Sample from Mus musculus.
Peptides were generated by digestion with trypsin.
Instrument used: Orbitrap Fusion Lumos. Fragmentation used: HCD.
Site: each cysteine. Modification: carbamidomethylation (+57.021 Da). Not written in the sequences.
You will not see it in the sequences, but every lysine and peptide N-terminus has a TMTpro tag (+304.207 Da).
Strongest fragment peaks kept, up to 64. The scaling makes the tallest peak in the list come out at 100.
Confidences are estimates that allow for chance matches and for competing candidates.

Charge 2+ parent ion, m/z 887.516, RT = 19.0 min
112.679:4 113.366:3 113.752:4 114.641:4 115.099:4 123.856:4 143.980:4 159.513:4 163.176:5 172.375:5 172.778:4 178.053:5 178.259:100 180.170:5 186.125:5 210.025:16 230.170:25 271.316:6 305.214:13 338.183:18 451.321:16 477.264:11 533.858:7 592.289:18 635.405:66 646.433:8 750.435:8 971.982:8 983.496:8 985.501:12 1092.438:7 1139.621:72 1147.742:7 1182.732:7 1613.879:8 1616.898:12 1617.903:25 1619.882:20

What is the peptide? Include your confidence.
GDDKDPSK
Confidence: confident
Not ruled out: none in contention

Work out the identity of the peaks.
tag ion (305.214), y1 (451.321), b2 (477.264), b3 (592.289), y3 (635.405), y4 (750.435), b5 (1139.621), y5 (1182.732)

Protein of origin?
Cytochrome b5 type B (Cyb5b, Q9CQX2), residues 104 to 111.